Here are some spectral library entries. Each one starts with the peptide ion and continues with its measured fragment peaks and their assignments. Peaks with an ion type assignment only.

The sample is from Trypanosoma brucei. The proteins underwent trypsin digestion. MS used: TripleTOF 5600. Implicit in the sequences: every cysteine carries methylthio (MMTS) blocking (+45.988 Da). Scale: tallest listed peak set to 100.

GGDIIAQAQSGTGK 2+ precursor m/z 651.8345
129.101:2 y(1)-18,157.135:2 int. IA-28,185.130:3 int. IA,204.134:3 y(2),
230.078:9 b(3),305.182:3 y(3),315.167:32 a(4),343.161:27 b(4),
362.205:4 y(4),428.250:15 a(5),431.223:2 y(5)-18,438.235:3 b(5)-18,
449.230:10 y(5),456.246:18 b(5),480.762:2 y(10)(2+),527.280:9 b(6),
537.301:2 y(11)(2+),559.290:3 y(6)-18,560.274:4 y(6)-17,577.293:12 y(6),
638.309:2 b(7)-17,648.329:24 y(7),655.337:6 b(7),726.377:5 b(8),
758.377:3 y(8)-18,759.365:7 y(8)-17,776.388:37 y(8),829.426:4 y(9)-18,
830.395:6 y(9)-17,847.424:100 y(9),854.439:4 b(9),941.470:4 b(10),
942.501:2 y(10)-18,943.479:3 y(10)-17,960.511:53 y(10),1099.531:3 b(12)
Conf.: 99%

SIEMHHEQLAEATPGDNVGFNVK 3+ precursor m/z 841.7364
173.129:2 a(2),270.107:2 int. PGD,272.124:2 int. AEA,330.168:2 b(3),
360.223:1 y(3),384.151:2 int. PGDN,483.217:2 int. PGDNV,553.259:8 b(9)(2+),
564.313:7 y(5),598.267:2 b(5),663.382:2 y(6),680.307:1 b(12)-17(2+),
707.328:1 a(6),735.323:3 b(6),777.427:4 y(7),864.366:5 b(7),
892.455:3 y(8),949.473:9 y(9),992.427:12 b(8),1028.514:2 y(10)-18,
1046.526:100 y(10),1105.505:7 b(9),1130.550:1 y(11)-17,1147.573:16 y(11),
1176.546:16 b(10),1218.610:6 y(12),1277.590:2 a(11),1305.592:14 b(11),
1329.643:1 y(13)-18,1347.658:3 y(13),1376.628:23 b(12),1418.692:1 y(14),
1459.662:16 b(13)-18,1477.674:25 b(13),1959.888:1 b(18),2523.203:8 precursor
Conf.: 99%